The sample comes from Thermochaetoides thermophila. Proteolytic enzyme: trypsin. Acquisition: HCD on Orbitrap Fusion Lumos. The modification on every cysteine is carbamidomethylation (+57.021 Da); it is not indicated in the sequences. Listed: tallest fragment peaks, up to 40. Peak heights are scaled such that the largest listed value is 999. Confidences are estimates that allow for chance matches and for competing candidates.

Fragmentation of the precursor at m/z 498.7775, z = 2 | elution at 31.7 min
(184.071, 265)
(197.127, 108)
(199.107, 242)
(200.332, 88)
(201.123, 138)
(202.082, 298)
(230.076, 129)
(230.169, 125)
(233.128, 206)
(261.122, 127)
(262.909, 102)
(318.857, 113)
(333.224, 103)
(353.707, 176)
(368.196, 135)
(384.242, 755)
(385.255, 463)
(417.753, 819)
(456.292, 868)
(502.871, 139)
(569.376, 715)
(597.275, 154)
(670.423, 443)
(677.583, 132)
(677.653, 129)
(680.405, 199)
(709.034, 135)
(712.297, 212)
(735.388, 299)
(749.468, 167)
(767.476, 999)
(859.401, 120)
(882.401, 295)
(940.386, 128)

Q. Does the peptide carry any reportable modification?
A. No, there is none to report.

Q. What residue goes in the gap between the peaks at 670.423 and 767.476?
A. It works out to 97.053, which fits proline (P) (residue mass 97.053).

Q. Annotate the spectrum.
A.
ion	m/z
y7	767.476
y4	456.292
y7^2+	384.242
y5	569.376
y3	385.255
y6	670.423
a2	202.082
int(PT)	199.107
y7-H2O	749.468
b2	230.076

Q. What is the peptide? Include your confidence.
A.
  NDPTIAPLR, probability 99%

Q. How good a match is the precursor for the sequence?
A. The computed m/z is 498.7773; the error is therefore +0.5 ppm.

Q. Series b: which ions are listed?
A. b2.